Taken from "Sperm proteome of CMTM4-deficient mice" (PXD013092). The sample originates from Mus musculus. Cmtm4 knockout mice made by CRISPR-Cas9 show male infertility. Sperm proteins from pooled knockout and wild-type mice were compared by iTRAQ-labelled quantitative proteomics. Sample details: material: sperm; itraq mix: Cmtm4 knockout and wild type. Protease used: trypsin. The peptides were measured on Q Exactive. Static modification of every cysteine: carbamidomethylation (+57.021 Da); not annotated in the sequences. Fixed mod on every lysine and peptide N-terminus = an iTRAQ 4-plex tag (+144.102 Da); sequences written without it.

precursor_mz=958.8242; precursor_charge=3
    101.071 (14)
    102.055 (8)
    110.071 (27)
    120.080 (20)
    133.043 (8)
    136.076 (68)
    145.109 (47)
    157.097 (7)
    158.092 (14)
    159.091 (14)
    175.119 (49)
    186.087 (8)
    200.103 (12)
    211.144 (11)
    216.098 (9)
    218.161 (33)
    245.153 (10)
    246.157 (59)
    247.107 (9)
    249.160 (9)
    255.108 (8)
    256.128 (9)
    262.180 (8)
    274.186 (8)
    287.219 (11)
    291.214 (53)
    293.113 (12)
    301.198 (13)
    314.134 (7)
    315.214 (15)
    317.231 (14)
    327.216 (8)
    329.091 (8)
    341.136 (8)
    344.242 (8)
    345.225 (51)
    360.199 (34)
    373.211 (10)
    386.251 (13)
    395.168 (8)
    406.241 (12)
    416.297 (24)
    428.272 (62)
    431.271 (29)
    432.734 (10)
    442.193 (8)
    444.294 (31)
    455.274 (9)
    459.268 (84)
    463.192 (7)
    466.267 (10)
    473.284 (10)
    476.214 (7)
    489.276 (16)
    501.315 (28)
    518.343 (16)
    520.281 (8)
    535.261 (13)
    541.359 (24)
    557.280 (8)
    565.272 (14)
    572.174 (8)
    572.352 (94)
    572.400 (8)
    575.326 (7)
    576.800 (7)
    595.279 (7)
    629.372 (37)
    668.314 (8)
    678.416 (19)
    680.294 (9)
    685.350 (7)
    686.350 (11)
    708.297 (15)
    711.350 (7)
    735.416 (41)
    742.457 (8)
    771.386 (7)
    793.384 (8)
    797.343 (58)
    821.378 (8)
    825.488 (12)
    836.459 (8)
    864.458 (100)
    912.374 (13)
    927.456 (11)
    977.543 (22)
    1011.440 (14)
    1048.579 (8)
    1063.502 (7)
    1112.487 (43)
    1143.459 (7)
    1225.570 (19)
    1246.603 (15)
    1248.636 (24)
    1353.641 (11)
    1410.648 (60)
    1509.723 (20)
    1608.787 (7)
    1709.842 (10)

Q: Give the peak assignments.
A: 864.458: b6, 572.352: b4, 459.268: b3, 136.076: imm(Y), 428.272: y2, 246.157: b1, 291.214: y1, 145.109: whole tag, 735.416: b5, 360.199: b2, 218.161: a1, 431.271: a3, 110.071: imm(H), 1248.636: y9, 541.359: y3, 977.543: b7, 678.416: y4, 708.297: internal PSEQEH, 101.071: imm(Q), 200.103: internal AQ, 293.113: internal YE, 442.193: internal PSEQ, 274.186: y1-NH3, 102.055: imm(E), 1048.579: b8, 395.168: internal QEH, 836.459: a6, 314.134: internal SEP

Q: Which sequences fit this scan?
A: TNVLYELAQYASEPSEQEHLHK, probability 99%

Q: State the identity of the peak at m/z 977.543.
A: The m/z 977.543 peak is b7, meaning the first 7 residues (TNVLYEL), charge 1+.

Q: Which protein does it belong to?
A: NADPH--cytochrome P450 reductase (Por, P37040), residues 383 to 404.